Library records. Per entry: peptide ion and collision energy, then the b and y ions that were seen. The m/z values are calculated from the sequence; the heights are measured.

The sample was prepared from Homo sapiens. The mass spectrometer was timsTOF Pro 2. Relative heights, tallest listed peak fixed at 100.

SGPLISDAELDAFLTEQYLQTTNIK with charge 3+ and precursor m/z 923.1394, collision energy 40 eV
355.20 = 44 = b4
374.24 = 54 = y3
468.28 = 79 = b5
475.29 = 80 = y4
554.80 = 65 = y9 2+
555.31 = 57 = b6
576.34 = 100 = y5
619.32 = 49 = y10 2+
669.85 = 53 = y11 2+
670.34 = 5 = b7
704.39 = 63 = y6
726.39 = 39 = y12 2+
741.38 = 43 = b8
799.92 = 54 = y13 2+
817.48 = 61 = y7
870.42 = 43 = b9
980.54 = 60 = y8
983.50 = 21 = b10
1098.53 = 70 = b11
1107.05 = 72 = y19 2+
1108.60 = 41 = y9
1169.57 = 15 = b12
1237.64 = 27 = y10
1263.65 = 35 = y22 2+
1316.64 = 6 = b13
1338.69 = 56 = y11
1340.69 = 11 = y24 2+
1429.72 = 30 = b14

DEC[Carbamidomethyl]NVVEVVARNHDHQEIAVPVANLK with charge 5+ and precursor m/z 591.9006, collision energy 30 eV
245.08 = 62 = b2
321.20 = 91 = y6 2+
405.11 = 72 = b3
445.28 = 79 = y4
519.15 = 64 = b4
527.32 = 81 = y10 2+
544.35 = 89 = y5
618.22 = 100 = b5
636.31 = 50 = b11 2+
641.40 = 44 = y6
740.47 = 66 = y7
1016.45 = 42 = b17 2+
1072.99 = 84 = b18 2+
1108.51 = 89 = b19 2+
1169.63 = 16 = y21 2+

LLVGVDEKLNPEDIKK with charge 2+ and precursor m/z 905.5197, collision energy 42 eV
275.21 = 77 = y2
383.27 = 100 = b4
729.41 = 96 = y6
854.50 = 50 = b8
956.54 = 98 = y8
1081.63 = 79 = b10
1084.64 = 51 = y9
1178.68 = 20 = b11
1213.68 = 91 = y10
1328.71 = 27 = y11
1535.83 = 69 = b14

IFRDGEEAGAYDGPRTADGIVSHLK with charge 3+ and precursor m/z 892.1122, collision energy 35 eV
260.20 = 8 = y2
532.29 = 69 = b4
675.88 = 100 = y13 2+
753.46 = 65 = y7
847.39 = 88 = b7
961.44 = 94 = b18 2+
1096.02 = 84 = b21 2+
1324.58 = 52 = b12

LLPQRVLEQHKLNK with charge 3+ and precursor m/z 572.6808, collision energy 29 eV
261.16 = 16 = y2
374.24 = 29 = y3
410.77 = 23 = b7 2+
502.33 = 6 = y4
632.88 = 16 = y10 2+
639.39 = 14 = y5
671.90 = 16 = b11 2+
745.43 = 100 = y12 2+
767.45 = 9 = y6
785.46 = 18 = b13 2+
801.98 = 15 = y13 2+
896.49 = 20 = y7
949.58 = 9 = b8

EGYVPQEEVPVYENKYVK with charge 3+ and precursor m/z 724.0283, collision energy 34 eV
350.13 = 56 = b3
449.20 = 43 = b4
570.31 = 54 = y9 2+
651.38 = 37 = y5
748.89 = 27 = y12 2+
780.43 = 10 = y6
812.91 = 22 = y13 2+
861.44 = 100 = y14 2+
910.98 = 44 = y15 2+
932.40 = 20 = b8
943.49 = 27 = y7
992.51 = 40 = y16 2+
1021.02 = 24 = y17 2+
1031.47 = 18 = b9
1042.56 = 17 = y8
1139.61 = 32 = y9
1367.72 = 37 = y11

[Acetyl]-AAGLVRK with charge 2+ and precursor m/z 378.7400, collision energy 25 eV
242.11 = 14 = b3
303.21 = 28 = y2
355.20 = 17 = b4
402.28 = 100 = y3
454.27 = 17 = b5
515.37 = 54 = y4
610.37 = 27 = b6
643.42 = 98 = y6